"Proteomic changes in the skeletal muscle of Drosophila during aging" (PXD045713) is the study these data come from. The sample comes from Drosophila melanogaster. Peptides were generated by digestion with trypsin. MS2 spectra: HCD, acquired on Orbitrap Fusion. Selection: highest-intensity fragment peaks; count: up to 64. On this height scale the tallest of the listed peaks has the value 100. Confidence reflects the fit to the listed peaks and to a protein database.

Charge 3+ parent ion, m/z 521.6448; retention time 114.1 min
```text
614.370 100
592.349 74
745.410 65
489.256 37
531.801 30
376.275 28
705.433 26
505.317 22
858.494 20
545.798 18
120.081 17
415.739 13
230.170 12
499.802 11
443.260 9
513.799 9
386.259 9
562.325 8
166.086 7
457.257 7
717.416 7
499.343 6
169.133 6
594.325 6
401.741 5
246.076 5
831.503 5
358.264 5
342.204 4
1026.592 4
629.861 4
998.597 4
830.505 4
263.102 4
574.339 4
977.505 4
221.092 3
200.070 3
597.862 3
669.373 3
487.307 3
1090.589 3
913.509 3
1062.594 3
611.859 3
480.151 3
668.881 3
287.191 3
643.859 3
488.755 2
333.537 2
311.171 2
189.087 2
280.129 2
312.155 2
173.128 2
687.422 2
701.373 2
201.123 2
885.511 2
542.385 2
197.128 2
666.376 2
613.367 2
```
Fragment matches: 376.28 is y1 +K(tmt), 505.32 is y2 +E, 592.35 is y3 +S, 705.43 is y4 +I, 287.19 is b1 +(tmt)-G, 386.26 is b2 +V, 499.34 is b3 +I, 614.37 is b4 +D, 745.41 is b5 +M, 858.49 is b6 +I, 487.31 is y2-H2O, 574.34 is y3-H2O, 687.42 is y4-H2O, 629.86 is y9-H2O++, 358.26 is a2, 717.42 is a5, 173.13 is internal-IS-CO, 201.12 is internal-IS, 230.17 is whole tag
Interpretation: (tmt)-GVIDMIISEK(tmt)
Estimated probability: 0.99
PTMs: a TMT 6/10/11-plex tag on the N-terminus and a TMT 6/10/11-plex tag on K10; Calculated monoisotopic mass: 1561.9155 Da; Precursor mass error: -1.9 ppm; Explained intensity: 59%; Backbone bonds with an ion: 9 of 9; Order not shown by the fragments: none